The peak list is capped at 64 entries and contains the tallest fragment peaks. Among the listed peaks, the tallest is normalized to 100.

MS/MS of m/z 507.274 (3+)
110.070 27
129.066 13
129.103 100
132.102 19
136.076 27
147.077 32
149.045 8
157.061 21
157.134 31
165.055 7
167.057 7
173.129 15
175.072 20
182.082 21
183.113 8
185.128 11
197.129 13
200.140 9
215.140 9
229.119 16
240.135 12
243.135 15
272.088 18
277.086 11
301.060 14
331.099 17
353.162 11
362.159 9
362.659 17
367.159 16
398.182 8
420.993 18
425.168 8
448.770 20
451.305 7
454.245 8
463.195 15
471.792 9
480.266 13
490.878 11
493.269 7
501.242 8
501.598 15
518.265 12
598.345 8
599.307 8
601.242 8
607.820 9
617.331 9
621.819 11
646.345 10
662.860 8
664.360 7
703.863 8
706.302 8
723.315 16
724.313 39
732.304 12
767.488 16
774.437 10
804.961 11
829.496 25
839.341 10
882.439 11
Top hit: KLM[+15.9949]EVEKEKQEL - 90%
Modified residues: oxidation on M3
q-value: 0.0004
From protein: Nucleoprotein TPR (TPR, P12270)
Location: 1007-1018
Organism: Homo sapiens
Measured neutral mass: 1518.800 Da
Interpreted peaks: y1 (132.102); y2-H2O (243.135); p-NH3³⁺ (501.598); b4 (518.265); b10-NH3²⁺ (621.819); y6 (774.437); y5 (646.345); b5 (617.331); b4-NH3 (501.242); y8-NH3²⁺ (493.269)

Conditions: Sampled organism(s): Homo sapiens. Sample details: extract: MHC class I immunoprecipitated peptides. Digestion enzyme: none used. Instrument of acquisition: orbitrap.